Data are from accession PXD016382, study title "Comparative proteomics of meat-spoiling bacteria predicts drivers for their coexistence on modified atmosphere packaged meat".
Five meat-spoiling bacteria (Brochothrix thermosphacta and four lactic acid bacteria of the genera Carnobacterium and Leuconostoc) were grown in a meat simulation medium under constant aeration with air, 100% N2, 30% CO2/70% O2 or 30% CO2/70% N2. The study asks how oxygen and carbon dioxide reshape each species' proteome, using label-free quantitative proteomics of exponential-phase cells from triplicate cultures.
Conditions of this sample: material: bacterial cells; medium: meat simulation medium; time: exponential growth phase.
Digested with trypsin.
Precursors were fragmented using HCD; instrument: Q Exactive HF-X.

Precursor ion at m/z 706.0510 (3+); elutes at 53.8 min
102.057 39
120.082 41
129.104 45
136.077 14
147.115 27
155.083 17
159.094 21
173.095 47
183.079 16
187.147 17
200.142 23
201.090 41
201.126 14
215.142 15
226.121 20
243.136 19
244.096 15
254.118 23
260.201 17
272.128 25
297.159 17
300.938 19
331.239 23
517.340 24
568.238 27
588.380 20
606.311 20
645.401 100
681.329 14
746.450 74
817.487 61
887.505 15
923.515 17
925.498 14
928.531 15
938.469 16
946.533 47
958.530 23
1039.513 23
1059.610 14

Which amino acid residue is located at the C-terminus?
K (lysine).

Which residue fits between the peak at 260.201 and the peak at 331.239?
The gap is 71.038, which matches alanine (A), residue mass 71.037.

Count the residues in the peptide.
Its length is 21 residues.

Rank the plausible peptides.
EAAANELKETLEATGASVALK [99%]

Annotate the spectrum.
a1 102.057
y1-18 129.104
y1 147.115
a2 173.095
b2-18 183.079
TL-28 internal 187.147
b2 201.090
TL internal 215.142
EL internal 243.136
NE internal 244.096
b3-18 254.118
y2 260.201
b3 272.128
y3 331.239
y5 517.340
b6-18 568.238
y6 588.380
y7 645.401
b7-18 681.329
y8 746.450
y9 817.487
b9-18 938.469
y10 946.533
y19^2 958.530
b10-18 1039.513
y11 1059.610